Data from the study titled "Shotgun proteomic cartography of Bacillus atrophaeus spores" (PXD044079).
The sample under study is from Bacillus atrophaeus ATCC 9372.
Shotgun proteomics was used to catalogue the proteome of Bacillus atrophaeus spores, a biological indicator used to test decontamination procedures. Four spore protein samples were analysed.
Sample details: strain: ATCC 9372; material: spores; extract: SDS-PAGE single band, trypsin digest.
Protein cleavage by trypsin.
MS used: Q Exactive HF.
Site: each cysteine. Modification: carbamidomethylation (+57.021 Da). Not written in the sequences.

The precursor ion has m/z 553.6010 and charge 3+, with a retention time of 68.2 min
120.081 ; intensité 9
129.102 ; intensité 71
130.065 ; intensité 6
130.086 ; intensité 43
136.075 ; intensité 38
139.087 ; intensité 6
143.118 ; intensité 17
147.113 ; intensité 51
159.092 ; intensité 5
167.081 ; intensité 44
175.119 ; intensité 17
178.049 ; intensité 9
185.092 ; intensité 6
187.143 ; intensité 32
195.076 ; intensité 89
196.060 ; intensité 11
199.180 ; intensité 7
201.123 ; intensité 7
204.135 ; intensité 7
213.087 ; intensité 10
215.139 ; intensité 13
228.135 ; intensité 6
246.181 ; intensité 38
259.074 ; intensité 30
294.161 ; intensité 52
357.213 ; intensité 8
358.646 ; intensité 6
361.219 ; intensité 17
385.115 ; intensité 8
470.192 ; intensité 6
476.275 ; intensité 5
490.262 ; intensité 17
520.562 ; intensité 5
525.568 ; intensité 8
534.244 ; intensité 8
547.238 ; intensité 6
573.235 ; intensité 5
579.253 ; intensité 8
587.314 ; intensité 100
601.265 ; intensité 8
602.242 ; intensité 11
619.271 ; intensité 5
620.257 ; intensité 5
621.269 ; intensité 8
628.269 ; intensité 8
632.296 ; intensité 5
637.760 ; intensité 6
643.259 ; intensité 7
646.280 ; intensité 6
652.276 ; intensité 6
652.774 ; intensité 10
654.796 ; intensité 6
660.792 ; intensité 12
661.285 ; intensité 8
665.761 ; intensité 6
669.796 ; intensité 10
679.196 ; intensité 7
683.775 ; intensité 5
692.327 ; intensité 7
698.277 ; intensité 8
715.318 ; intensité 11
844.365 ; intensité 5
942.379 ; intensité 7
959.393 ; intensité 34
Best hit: DNEKDIEDIPESVR
Probability: 0.99
Modified residues: none; Chemical formula: C68H111N19O29; Calculated monoisotopic mass: 1657.7795 Da; Precursor error: +1.0 ppm; Explained intensity: 27%; Backbone bonds with an ion: 8 of 13; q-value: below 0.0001; Organism: Bacillus atrophaeus; Residues the ladder does not order: D1-D5, S12-V13
What each peak is: y1 +R at 175.12 | y3 +SV at 361.22 | y4 +E at 490.26 | y5 +P at 587.31 | y5²⁺ at 294.16 | b5 at 602.24 | b6 +I at 715.32 | b7 +E at 844.37 | b8 +D at 959.39 | b4-NH3 at 470.19 | KDI internal at 357.21